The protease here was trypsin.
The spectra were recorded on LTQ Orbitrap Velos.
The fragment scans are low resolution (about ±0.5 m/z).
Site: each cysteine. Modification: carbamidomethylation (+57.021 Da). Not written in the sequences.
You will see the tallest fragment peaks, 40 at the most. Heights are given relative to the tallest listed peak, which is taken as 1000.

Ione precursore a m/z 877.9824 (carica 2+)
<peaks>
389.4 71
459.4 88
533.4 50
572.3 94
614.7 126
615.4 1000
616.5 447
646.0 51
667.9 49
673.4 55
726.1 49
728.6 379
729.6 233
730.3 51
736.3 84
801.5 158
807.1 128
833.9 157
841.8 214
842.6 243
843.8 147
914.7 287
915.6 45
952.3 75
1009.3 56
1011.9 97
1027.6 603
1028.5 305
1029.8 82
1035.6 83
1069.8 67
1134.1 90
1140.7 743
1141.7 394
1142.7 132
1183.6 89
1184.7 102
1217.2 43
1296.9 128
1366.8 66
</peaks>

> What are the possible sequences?
  [-17.0265]-QYAILNDILLPELEK (0.99)

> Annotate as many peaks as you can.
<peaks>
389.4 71 [y3]
459.4 88 [b4]
533.4 50 [?]
572.3 94 [b5]
614.7 126 [?]
615.4 1000 [y5]
616.5 447 [y5 iso1]
646.0 51 [?]
667.9 49 [?]
673.4 55 [?]
726.1 49 [?]
728.6 379 [y6]
729.6 233 [y6 iso1]
730.3 51 [?]
736.3 84 [?]
801.5 158 [b7]
807.1 128 [?]
833.9 157 [?]
841.8 214 [y7]
842.6 243 [?]
843.8 147 [?]
914.7 287 [b8]
915.6 45 [b8 iso1]
952.3 75 [?]
1009.3 56 [?]
1011.9 97 [?]
1027.6 603 [b9]
1028.5 305 [b9 iso1]
1029.8 82 [?]
1035.6 83 [?]
1069.8 67 [y9]
1134.1 90 [?]
1140.7 743 [b10]
1141.7 394 [b10 iso1]
1142.7 132 [?]
1183.6 89 [y10]
1184.7 102 [?]
1217.2 43 [?]
1296.9 128 [y11]
1366.8 66 [b12]
</peaks>

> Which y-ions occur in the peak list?
y3, y5, y6, y7, y9, y10 and y11.